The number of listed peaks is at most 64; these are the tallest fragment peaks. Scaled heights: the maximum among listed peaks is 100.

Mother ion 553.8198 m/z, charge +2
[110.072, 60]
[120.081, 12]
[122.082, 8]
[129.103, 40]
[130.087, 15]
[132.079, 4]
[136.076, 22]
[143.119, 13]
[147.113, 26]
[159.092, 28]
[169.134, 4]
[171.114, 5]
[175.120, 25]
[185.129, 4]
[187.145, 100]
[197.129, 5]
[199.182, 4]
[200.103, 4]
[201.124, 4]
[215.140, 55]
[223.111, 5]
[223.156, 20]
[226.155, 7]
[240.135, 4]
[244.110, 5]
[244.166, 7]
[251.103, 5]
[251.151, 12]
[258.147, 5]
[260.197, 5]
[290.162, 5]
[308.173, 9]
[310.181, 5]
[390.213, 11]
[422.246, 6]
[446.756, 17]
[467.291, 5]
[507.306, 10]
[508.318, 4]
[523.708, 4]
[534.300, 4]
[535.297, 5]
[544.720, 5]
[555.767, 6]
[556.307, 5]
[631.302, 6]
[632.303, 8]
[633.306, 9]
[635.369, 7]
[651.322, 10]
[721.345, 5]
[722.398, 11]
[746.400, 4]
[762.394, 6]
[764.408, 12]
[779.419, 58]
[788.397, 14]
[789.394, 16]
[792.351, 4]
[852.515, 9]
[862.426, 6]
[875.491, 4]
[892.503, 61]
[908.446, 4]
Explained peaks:
120.081  imm(F)
129.103  y1-H2O
130.087  y1-NH3
143.119  internal-LG-CO
147.113  y1
171.114  internal-LG
187.145  a2
197.129  b2-H2O
215.140  b2
240.135  internal-LGS-H2O
258.147  internal-LGS
390.213  y7(2+)
446.756  y8(2+)
507.306  y4
635.369  y5
722.398  y6
762.394  y7-NH3
779.419  y7
892.503  y8
Likeliest peptide: TLLGSQGFRK 99%
Modified residues: none; Formula: C49H83N15O14; Precursor mass error: +0.6 ppm; Intensity explained: 53%; Backbone bonds with an ion: 6 of 9; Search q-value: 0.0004

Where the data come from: Enzyme: trypsin. For these spectra the fragmentation method was HCD.